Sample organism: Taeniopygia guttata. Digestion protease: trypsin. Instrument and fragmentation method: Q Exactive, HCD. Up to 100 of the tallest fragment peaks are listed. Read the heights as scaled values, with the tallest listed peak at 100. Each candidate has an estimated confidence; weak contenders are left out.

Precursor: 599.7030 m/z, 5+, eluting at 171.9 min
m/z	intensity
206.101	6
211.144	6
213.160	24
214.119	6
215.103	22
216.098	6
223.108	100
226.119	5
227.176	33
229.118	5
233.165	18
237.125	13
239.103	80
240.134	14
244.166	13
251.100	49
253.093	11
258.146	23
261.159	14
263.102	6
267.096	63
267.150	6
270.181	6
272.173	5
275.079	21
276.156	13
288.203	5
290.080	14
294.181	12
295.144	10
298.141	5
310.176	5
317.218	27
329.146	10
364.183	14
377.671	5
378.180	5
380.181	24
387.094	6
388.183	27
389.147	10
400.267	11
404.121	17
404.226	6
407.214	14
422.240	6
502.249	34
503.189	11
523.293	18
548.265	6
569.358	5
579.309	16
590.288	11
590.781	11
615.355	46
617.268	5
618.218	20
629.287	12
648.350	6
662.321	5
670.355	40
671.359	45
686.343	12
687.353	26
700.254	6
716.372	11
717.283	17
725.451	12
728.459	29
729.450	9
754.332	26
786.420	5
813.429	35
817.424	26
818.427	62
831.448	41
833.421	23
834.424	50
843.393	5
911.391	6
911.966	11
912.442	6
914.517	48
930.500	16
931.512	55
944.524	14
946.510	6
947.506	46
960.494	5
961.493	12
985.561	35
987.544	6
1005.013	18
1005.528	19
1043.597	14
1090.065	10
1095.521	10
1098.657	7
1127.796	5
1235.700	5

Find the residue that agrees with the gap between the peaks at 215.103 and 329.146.
Observed difference: 114.043. Matching residue: asparagine (N). Residue mass: 114.043.

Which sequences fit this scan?
DVNC[+57.0215]EVVAVSVDSHFTHLAWINTPRK
Reliability: very strong, 99%
Not ruled out: none in contention

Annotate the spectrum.
- 400.267: y3
- 615.355: y5
- 914.517: y7
- 985.561: y8
- 1098.657: y9
- 1235.700: y10
- 911.966: y15++
- 961.493: y16++
- 1005.013: y17++
- 670.355: y17+++
- 1090.065: y19++
- 960.494: y25+++
- 215.103: b2
- 329.146: b3
- 618.218: b5
- 717.283: b6
- 700.254: b6-NH3